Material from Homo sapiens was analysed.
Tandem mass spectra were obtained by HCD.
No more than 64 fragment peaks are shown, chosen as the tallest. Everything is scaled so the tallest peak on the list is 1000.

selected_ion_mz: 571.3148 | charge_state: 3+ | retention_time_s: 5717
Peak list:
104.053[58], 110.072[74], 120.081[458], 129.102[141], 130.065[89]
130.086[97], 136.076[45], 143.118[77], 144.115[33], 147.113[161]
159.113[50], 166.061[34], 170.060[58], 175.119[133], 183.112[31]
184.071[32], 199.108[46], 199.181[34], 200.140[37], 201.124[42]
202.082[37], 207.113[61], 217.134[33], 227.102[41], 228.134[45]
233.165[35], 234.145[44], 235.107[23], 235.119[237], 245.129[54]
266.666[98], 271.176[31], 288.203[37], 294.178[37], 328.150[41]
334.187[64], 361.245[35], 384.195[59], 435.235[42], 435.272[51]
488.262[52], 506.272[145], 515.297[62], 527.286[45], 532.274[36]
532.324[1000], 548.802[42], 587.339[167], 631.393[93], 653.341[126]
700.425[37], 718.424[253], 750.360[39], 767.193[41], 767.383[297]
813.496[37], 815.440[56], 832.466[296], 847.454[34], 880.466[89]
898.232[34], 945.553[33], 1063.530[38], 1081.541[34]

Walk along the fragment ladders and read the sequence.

For precursor m/z 571.3148 and charge 3+: neutral mass 1710.923 Da.

y ladder (C-terminus first), start = water + proton (19.018):
y1 175.119: +156.101 = R
y2 288.203: +113.084 = L/I
y3 435.272: +147.069 = F
y4 532.324: +97.052 = P
y5 631.393: +99.069 = V
y6 718.424: +87.031 = S
y7 832.466: +114.042 = N
y8 945.553: +113.087 = L/I
Remainder from the last y ion to MH+: 766.38 = a gap, left open

b series | from N-terminus | start H+ (1.007):
b2 235.119: +234.112 = possibly A + Y, or F + S, or H + P (order not shown)
b3 334.187: +99.068 = V
b4 435.235: +101.048 = T
b5 506.272: +71.037 = A
b6 653.341: +147.069 = F
b7 767.383: +114.042 = N
b8 880.466: +113.083 = L/I
b10 1081.541: +201.075 = possibly N + S (order not shown)

From these steps alone: {234.112}VTAFNLNSVPFLR. I and L are not distinguished.

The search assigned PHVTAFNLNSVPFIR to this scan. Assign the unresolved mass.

Gap 234.112 -> PH (234.112)
Peptide mass: 1710.921 Da (calculated).

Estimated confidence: 99%
Assignments:
y4 532.324
Imm-F 120.081
b7 767.383
y7 832.466
y6 718.424
b2 235.119
b5 506.272
y1 175.119
b6 653.341
y4++ 266.666
y5 631.393
b8 880.466
Imm-H 110.072
b3 334.187
y4-NH3 515.297
b7++ 384.195
y7-NH3 815.440
internal PF 245.129
b5-H2O 488.262
y3 435.272
internal NL 228.134
b4 435.235
internal VT 201.124
b7-NH3 750.360
b10-H2O 1063.530
internal NL-CO 200.140
internal NS 202.082
y2 288.203
b10-H2O++ 532.274
b10 1081.541
internal PF-CO 217.134
y8 945.553
internal NS-H2O 184.071
y2-NH3 271.176
internal VT-H2O 183.112